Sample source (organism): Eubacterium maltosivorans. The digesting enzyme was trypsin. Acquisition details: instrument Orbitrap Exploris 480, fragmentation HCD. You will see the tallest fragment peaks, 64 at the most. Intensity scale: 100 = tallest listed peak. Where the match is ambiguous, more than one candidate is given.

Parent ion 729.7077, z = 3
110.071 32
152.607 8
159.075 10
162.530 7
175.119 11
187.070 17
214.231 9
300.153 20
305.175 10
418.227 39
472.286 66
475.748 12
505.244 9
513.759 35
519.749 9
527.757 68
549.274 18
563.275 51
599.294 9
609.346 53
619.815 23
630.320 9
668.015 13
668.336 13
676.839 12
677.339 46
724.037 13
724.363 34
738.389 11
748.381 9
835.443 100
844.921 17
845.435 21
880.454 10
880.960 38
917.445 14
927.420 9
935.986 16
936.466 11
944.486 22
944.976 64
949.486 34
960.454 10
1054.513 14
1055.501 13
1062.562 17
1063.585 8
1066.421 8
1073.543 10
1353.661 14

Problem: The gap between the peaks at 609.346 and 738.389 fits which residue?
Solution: The spacing comes out at 129.043. That corresponds to glutamate (E), residue mass 129.043.

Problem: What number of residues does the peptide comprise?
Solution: A total of 19 residues.

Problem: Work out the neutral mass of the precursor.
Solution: The value is 2186.101 Da, the product of (m/z − 1.00728) and 3.

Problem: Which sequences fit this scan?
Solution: DAIQAFRDHALNPEHPVTR [0.99]

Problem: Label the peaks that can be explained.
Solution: {"imm(H)": 110.071, "a2": 159.075, "y1": 175.119, "b2": 187.070, "b3": 300.153, "y5 2+": 305.175, "y7 2+": 418.227, "y4": 472.286, "b9 2+": 527.757, "b10 2+": 563.275, "y5": 609.346, "b11 2+": 619.815, "b12-NH3 2+": 668.336, "b12 2+": 676.839, "prec-NH3 3+": 724.037, "y6": 738.389, "y7": 835.443, "y14 2+": 844.921, "y15 2+": 880.454, "b8": 917.445, "y16 2+": 944.486, "y8": 949.486, "b9": 1054.513, "y9": 1062.562}